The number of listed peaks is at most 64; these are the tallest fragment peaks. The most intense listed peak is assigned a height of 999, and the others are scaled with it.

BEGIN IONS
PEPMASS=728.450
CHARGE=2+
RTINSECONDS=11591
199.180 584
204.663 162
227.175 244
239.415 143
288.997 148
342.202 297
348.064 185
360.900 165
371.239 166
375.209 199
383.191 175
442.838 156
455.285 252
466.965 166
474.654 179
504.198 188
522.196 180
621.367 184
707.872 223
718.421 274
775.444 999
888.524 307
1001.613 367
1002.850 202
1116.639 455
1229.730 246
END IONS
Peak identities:
mz,ion
775.444,y7
199.180,a2
1116.639,y10
1001.613,y9
888.524,y8
342.202,int. ILD
718.421,y6
455.285,b4
1229.730,y11
227.175,b2
371.239,y3
Proposed peptides: {"LILDLIGSIFPVR": "99%"}
Modifications: none | Explained intensity: 61% | Bond coverage: 7 of 12 | Taxon: Chlorobaculum tepidum | Neutral mass: 1454.885 Da | Order taken from the database: S8-F10, P11-R13

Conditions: The origin of the sample is Chlorobaculum tepidum TLS. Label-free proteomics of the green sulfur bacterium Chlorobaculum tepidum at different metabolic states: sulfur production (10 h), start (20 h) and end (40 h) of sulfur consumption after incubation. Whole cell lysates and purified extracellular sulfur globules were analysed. Sample details: material: whole cell lysate; time: 40 hours post incubation. Protease: trypsin. Peptide fragmentation: HCD.